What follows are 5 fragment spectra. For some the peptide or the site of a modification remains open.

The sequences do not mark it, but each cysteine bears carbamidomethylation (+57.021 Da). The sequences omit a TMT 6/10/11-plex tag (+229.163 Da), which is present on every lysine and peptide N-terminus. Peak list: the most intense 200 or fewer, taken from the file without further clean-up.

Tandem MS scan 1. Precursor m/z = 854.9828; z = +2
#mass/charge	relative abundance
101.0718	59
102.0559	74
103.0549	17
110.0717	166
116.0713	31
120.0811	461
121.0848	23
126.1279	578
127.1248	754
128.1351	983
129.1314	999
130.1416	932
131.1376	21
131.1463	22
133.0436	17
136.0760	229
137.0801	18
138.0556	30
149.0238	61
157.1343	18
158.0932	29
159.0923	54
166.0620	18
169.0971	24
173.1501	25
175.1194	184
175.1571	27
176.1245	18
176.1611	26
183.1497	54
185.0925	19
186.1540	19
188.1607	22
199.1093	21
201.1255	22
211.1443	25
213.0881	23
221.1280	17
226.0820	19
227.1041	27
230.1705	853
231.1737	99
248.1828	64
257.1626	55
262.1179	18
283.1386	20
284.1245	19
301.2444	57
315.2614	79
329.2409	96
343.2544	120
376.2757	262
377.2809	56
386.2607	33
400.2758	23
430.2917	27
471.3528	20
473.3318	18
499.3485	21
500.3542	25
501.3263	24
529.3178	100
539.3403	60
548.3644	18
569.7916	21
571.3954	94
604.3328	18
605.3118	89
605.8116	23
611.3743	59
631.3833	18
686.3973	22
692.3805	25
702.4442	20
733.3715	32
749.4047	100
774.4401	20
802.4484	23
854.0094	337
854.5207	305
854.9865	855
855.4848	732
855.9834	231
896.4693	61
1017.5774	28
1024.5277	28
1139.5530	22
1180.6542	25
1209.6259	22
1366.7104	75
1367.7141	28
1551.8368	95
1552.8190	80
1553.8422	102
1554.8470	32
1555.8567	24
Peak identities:
175.1194 → y1 +R
500.3542 → y4 +LLV
571.3954 → y5 +A
1017.5774 → y9
1180.6542 → y10 +Y
1366.7104 → y12 +GE
343.2544 → b1 +L
400.2758 → b2 +G
529.3178 → b3 +E
692.3805 → b4 +Y
749.4047 → b5 +G
896.4693 → b6 +F
1024.5277 → b7 +Q
1209.6259 → b9 +NA
158.0932 → y1-NH3
257.1626 → y2-NH3
315.2614 → a1
501.3263 → a3
854.9865 → precursor++
101.0718 → Q immonium
102.0559 → E immonium
120.0811 → F immonium
136.0760 → Y immonium
230.1705 → whole tag
126.1279 → tag reporter
127.1248 → tag reporter
128.1351 → tag reporter
129.1314 → tag reporter
130.1416 → tag reporter
131.1376 → tag reporter
131.1463 → tag reporter
121.0848 → F immonium 13C
137.0801 → Y immonium 13C
176.1245 → y1 13C
231.1737 → whole tag 13C
855.4848 → precursor++ 13C
855.9834 → precursor++ 13C2
1367.7141 → y12 13C
Peptide candidates:
  LGEYGFQNALLVR (uncertain, 50%)
  LGEYGFQNALIVR (uncertain, 50%)
Leucine and isoleucine cannot be told apart here.

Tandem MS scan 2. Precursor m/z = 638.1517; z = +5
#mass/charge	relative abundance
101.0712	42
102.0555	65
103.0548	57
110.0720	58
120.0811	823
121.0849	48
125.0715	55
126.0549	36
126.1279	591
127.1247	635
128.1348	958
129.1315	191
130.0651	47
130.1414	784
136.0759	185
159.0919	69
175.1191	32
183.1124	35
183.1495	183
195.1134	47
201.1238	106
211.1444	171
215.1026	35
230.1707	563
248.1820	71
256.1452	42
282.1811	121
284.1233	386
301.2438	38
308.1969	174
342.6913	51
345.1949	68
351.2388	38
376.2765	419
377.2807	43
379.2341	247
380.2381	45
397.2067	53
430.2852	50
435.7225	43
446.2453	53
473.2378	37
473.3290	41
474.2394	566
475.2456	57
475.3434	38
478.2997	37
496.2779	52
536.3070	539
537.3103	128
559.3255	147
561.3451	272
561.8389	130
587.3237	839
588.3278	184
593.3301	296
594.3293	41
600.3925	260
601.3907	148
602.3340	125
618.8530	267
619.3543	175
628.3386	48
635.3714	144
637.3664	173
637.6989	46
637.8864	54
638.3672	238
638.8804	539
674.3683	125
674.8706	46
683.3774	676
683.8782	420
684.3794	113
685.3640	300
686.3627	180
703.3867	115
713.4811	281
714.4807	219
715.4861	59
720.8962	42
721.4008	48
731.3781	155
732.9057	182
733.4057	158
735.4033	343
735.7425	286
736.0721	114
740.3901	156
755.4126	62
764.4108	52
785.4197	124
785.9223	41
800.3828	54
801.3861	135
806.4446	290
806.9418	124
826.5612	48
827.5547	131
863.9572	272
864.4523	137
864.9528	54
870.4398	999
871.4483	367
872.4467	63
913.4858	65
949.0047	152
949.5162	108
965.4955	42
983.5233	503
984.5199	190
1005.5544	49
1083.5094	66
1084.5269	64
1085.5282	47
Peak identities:
376.2765 → y1 +K
536.3070 → y2 +C
635.3714 → y3 +V
764.4108 → y4 +E
561.3451 → y5++ +K
618.8530 → y6++ +D
683.3774 → y7++ +E
732.9057 → y8++ +V
806.4446 → y9++ +F
863.9572 → y10++ +D
913.4858 → y11++ +V
949.0047 → y12++ +A
1005.5544 → y13++ +L
735.4033 → y15+++ +PP
345.1949 → b1 +D
474.2394 → b2 +E
587.3237 → b3 +L
755.4126 → b5 +PA
870.4398 → b6 +D
983.5233 → b7 +L
674.3683 → y7-H2O++
446.2453 → a2
559.3255 → a3
183.1495 → int(LP-CO)
195.1134 → int(PP)
211.1444 → int(LP)
215.1026 → int(VD)
282.1811 → int(LPA)
284.1233 → int(PAD)
308.1969 → int(LPP)
379.2341 → int(PPLA)
397.2067 → int(LPAD)
478.2997 → int(PPLAV)
496.2779 → int(PLAVD)
593.3301 → int(PPLAVD)
602.3340 → int(EDK)
731.3781 → int(EDKE)
102.0555 → E immonium
120.0811 → F immonium
230.1707 → whole tag
126.1279 → tag reporter
127.1247 → tag reporter
128.1348 → tag reporter
129.1315 → tag reporter
130.1414 → tag reporter
121.0849 → F immonium 13C
377.2807 → y1 13C
380.2381 → int(PPLA) 13C
475.2456 → b2 13C
537.3103 → y2 13C
588.3278 → b3 13C
594.3293 → int(PPLAVD) 13C
619.3543 → y6++ 13C
674.8706 → y7-H2O++ 13C
683.8782 → y7++ 13C
684.3794 → y7++ 13C2
733.4057 → y8++ 13C
735.7425 → y15+++ 13C
736.0721 → y15+++ 13C2
806.9418 → y9++ 13C
864.4523 → y10++ 13C
864.9528 → y10++ 13C2
871.4483 → b6 13C
872.4467 → b6 13C2
984.5199 → b7 13C
Peptide candidates:
  DELPADLPPLAVDFVEDKEVCK (secure, 99%)
Monoisotopic mass: 3185.7139 Da | Intensity explained: 77% | Order not shown by the fragments: P4-A5

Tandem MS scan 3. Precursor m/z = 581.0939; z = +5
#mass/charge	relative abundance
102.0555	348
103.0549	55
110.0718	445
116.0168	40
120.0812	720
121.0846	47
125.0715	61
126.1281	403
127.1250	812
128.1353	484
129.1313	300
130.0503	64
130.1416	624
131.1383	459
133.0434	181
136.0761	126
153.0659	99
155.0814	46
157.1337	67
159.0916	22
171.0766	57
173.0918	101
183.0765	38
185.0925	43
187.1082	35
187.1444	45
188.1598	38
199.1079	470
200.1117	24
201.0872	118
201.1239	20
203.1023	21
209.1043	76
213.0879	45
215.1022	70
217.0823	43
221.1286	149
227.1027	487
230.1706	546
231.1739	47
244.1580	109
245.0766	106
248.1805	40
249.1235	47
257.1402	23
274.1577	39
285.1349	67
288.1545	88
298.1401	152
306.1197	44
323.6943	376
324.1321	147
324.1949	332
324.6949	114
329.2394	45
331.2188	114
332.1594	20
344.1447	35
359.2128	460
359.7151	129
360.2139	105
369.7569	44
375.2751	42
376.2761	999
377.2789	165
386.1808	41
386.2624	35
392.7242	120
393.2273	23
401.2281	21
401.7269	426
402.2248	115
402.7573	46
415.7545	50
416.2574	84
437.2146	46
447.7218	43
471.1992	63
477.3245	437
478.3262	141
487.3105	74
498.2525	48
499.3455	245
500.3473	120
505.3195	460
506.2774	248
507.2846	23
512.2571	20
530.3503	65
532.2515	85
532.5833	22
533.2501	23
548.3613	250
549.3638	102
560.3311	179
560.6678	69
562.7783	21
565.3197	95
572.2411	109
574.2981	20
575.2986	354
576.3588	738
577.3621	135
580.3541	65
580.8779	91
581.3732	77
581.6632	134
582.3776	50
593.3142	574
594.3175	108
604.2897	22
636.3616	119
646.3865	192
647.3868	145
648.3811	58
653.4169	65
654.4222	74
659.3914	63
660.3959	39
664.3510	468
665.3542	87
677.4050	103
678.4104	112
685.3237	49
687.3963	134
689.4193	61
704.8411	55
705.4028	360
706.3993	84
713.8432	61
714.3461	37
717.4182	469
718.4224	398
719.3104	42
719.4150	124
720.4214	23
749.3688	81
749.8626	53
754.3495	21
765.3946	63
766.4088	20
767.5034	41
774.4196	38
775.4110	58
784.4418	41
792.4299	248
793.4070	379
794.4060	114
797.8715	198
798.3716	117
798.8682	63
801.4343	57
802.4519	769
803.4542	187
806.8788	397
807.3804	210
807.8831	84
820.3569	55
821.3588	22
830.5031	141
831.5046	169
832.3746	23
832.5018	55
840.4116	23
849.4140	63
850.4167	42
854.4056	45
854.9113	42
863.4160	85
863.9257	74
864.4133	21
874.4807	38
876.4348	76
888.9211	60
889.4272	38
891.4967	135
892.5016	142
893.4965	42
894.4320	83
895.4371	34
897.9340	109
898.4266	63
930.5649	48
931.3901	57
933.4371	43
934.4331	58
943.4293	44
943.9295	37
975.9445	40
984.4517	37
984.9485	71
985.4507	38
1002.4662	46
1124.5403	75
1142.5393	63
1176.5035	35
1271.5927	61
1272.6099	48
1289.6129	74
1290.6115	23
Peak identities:
376.2761 → y1 +K
505.3195 → y2 +E
576.3588 → y3 +A
705.4028 → y4 +E
802.4519 → y5 +P
401.7269 → y5++
359.2128 → b1 +E
506.2774 → b2 +F
593.3142 → b3 +S
664.3510 → b4 +A
793.4070 → b5 +E
894.4320 → b6 +T
1142.5393 → b8 +FT
1289.6129 → b9 +F
713.8432 → b10++ +H
749.3688 → b11++ +A
806.8788 → b12++ +D
863.4160 → b13++ +L
943.4293 → b14++ +C
487.3105 → y2-H2O
244.1580 → y2-H2O++
687.3963 → y4-H2O
784.4418 → y5-H2O
392.7242 → y5-H2O++
575.2986 → b3-H2O
876.4348 → b6-H2O
1124.5403 → b8-H2O
1271.5927 → b9-H2O
704.8411 → b10-H2O++
797.8715 → b12-H2O++
854.4056 → b13-H2O++
934.4331 → b14-H2O++
984.9485 → b15-H2O++
331.2188 → a1
565.3197 → a3
765.3946 → a5
173.0918 → int(AE-CO)
183.0765 → int(AE-H2O)
199.1079 → int(PE-CO)
201.0872 → int(AE)
209.1043 → int(HA)
221.1286 → int(TF-CO)
227.1027 → int(PE)
249.1235 → int(TF)
257.1402 → int(FH-CO)
285.1349 → int(FH)
298.1401 → int(PEA)
324.1321 → int(HAD)
386.1808 → int(TFH)
437.2146 → int(HADL)
471.1992 → int(FHAD)
533.2501 → int(FTFH)
102.0555 → E immonium
110.0718 → H immonium
120.0812 → F immonium
133.0434 → C(cam) immonium
230.1706 → whole tag
126.1281 → tag reporter
127.1250 → tag reporter
128.1353 → tag reporter
129.1313 → tag reporter
130.1416 → tag reporter
131.1383 → tag reporter
121.0846 → F immonium 13C
200.1117 → int(PE-CO) 13C
231.1739 → whole tag 13C
360.2139 → b1 13C
377.2789 → y1 13C
393.2273 → y5-H2O++ 13C
402.2248 → y5++ 13C
507.2846 → b2 13C
577.3621 → y3 13C
594.3175 → b3 13C
665.3542 → b4 13C
714.3461 → b10++ 13C
794.4060 → b5 13C
798.3716 → b12-H2O++ 13C
798.8682 → b12-H2O++ 13C2
803.4542 → y5 13C
807.3804 → b12++ 13C
807.8831 → b12++ 13C2
854.9113 → b13-H2O++ 13C
895.4371 → b6 13C
943.9295 → b14++ 13C
985.4507 → b15-H2O++ 13C
1290.6115 → b9 13C
Peptide candidates:
  EFSAETFTFHADLCTLPEAEK (secure, 99%)
Monoisotopic mass: 2900.4308 Da | Intensity explained: 65% | Order not shown by the fragments: F7-T8, T15-L16

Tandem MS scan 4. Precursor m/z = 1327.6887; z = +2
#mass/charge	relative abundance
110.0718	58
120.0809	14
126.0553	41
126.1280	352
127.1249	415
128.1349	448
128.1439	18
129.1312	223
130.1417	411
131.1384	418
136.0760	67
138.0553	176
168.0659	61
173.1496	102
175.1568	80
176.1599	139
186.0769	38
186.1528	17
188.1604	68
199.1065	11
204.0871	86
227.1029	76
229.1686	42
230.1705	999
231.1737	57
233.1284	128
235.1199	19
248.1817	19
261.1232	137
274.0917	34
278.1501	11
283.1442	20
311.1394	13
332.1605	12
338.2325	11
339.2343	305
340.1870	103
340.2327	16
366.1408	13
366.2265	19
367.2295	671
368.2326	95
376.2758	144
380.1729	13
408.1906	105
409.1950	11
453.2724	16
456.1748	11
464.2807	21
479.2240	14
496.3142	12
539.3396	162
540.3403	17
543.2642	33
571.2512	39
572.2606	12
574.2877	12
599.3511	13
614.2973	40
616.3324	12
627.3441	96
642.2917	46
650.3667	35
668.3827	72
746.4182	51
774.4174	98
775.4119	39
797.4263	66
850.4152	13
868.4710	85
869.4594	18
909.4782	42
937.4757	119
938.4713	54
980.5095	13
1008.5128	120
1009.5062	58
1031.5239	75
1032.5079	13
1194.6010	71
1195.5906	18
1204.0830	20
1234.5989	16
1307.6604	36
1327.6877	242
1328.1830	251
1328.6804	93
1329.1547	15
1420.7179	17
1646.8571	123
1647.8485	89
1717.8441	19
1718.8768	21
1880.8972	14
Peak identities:
376.2758 → y1 +K
539.3396 → y2 +Y
668.3827 → y3 +E
797.4263 → y4 +E
868.4710 → y5 +A
1031.5239 → y6 +Y
1194.6010 → y7 +Y
1307.6604 → y8 +L
1646.8571 → y11 +PEL
367.2295 → b1 +H
464.2807 → b2 +P
627.3441 → b3 +Y
774.4174 → b4 +F
937.4757 → b5 +Y
1008.5128 → b6 +A
1234.5989 → b8 +PE
650.3667 → y3-H2O
339.2343 → a1
599.3511 → a3
746.4182 → a4
909.4782 → a5
1327.6877 → precursor++
199.1065 → int(PE-CO)
227.1029 → int(PE)
233.1284 → int(PY-CO)
261.1232 → int(PY)
283.1442 → int(YF-CO)
311.1394 → int(YF)
332.1605 → int(YAP)
340.1870 → int(PEL)
408.1906 → int(PYF)
453.2724 → int(PELL)
571.2512 → int(PYFY)
616.3324 → int(PELLY)
642.2917 → int(PYFYA)
110.0718 → H immonium
120.0809 → F immonium
136.0760 → Y immonium
230.1705 → whole tag
126.1280 → tag reporter
127.1249 → tag reporter
128.1349 → tag reporter
129.1312 → tag reporter
130.1417 → tag reporter
131.1384 → tag reporter
231.1737 → whole tag 13C
368.2326 → b1 13C
409.1950 → int(PYF) 13C
540.3403 → y2 13C
938.4713 → b5 13C
1328.1830 → precursor++ 13C
1328.6804 → precursor++ 13C2
1647.8485 → y11 13C
Peptide candidates:
  HPYFYAPELLYYAEEYK (secure, 99%)
Monoisotopic mass: 2653.3510 Da | Intensity explained: 84% | Order not shown by the fragments: P7-E8

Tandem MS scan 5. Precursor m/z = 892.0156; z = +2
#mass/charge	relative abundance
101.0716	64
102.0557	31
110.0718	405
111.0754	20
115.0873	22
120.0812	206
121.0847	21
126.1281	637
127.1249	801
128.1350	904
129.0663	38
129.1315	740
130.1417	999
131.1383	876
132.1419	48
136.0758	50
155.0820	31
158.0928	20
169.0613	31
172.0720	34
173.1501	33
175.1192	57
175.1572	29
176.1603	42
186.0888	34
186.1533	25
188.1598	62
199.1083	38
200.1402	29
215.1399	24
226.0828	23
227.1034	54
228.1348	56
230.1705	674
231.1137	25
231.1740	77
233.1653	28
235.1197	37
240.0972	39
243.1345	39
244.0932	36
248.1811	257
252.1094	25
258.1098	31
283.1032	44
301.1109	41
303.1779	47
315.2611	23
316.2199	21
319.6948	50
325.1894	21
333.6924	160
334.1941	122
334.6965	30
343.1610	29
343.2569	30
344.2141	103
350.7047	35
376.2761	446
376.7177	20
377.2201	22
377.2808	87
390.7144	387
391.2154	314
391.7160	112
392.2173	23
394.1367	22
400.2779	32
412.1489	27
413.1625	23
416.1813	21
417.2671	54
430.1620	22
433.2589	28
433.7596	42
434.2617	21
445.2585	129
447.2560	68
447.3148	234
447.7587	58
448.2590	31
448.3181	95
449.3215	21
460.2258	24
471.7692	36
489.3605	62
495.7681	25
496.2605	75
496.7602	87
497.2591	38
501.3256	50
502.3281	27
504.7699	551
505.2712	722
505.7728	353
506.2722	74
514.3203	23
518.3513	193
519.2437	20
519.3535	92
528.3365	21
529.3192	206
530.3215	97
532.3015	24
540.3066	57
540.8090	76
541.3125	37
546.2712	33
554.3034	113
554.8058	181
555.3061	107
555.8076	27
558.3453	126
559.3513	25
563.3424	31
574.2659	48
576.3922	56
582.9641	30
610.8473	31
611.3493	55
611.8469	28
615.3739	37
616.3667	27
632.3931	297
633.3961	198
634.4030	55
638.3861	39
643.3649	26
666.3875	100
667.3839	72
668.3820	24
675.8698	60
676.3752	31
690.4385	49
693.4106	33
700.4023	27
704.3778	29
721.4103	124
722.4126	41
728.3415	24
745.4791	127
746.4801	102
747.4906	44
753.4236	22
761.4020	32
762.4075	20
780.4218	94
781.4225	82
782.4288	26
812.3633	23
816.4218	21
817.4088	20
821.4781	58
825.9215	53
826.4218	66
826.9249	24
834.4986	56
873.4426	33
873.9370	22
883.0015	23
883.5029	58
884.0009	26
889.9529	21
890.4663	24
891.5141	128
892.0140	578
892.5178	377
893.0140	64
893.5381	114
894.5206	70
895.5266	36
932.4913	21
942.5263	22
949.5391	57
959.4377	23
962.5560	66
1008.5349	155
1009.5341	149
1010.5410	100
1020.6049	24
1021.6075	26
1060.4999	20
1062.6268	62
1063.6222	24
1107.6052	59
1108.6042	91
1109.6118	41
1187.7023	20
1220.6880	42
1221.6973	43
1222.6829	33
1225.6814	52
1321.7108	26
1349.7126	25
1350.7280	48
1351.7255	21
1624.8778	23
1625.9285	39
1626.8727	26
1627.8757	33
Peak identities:
376.2761 → y1 +K
489.3605 → y2 +L
576.3922 → y3 +S
690.4385 → y4 +N
821.4781 → y5 +M
949.5391 → y6 +Q
1062.6268 → y7 +L
1225.6814 → y8 +Y
344.2141 → b1 +N
445.2585 → b2 +T
558.3453 → b3 +L
721.4103 → b4 +Y
834.4986 → b5 +L
962.5560 → b6 +Q
704.3778 → b4-NH3
316.2199 → a1
417.2671 → a2
693.4106 → a4
883.0015 → precursor-H2O++
883.5029 → precursor-NH3++
892.0140 → precursor++
101.0716 → Q immonium
136.0758 → Y immonium
230.1705 → whole tag
126.1281 → tag reporter
127.1249 → tag reporter
128.1350 → tag reporter
129.1315 → tag reporter
130.1417 → tag reporter
131.1383 → tag reporter
132.1419 → tag reporter 13C
231.1740 → whole tag 13C
377.2808 → y1 13C
559.3513 → b3 13C
722.4126 → b4 13C
884.0009 → precursor-NH3++ 13C
892.5178 → precursor++ 13C
893.0140 → precursor++ 13C2
1063.6222 → y7 13C
Peptide candidates:
  NTLYLQMNSLK (probable, 95%)
Monoisotopic mass: 1782.0115 Da | Intensity explained: 44% | Order not shown by the fragments: none
Likely interfering peptide: LGEHNIDVLEGNEQFINAAK (3+, m/z 890.48): b2 400.2779, y2 447.3148, y3 518.3513, b3 529.3192, y4 632.3931, y5 745.4791, b5 780.4218, b7 1008.5349, y7 1020.6049, b8 1107.6052, b9 1220.6880

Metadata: Source organism: Felis catus. Serum proteins reduced (DTT), alkylated (IAA), acetone-precipitated, trypsin-digested, TMT sixplex labelled with pooled internal standard (126); nanoLC C18 120 min gradient on Q Exactive Plus, positive DDA Top8, HCD. The proteins had been digested by trypsin.